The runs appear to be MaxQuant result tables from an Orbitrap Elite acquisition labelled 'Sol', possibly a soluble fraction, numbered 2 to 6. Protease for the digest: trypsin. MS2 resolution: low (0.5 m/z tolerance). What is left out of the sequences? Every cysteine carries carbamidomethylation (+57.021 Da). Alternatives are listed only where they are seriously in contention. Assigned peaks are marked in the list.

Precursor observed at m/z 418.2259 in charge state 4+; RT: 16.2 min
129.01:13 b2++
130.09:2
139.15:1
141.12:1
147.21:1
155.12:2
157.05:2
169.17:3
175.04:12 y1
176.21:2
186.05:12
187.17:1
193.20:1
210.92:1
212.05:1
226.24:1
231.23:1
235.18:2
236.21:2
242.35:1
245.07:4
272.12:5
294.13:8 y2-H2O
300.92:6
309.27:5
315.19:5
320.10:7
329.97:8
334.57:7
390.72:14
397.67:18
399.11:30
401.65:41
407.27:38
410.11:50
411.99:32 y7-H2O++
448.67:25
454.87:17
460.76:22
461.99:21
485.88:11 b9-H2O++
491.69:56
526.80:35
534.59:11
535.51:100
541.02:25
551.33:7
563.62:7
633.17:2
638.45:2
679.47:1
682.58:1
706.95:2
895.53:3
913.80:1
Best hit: QQITVEMSALRTHR (very likely)
Elemental formula: C69H120N24O22S | Monoisotopic mass: 1668.8730 Da | Precursor mass error: +0.9 ppm | Intensity explained: 11% | Bonds covered: 2 of 13 | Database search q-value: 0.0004 | Measured neutral mass: 1668.874 Da | Order not fixed by the main ion series: I3-H13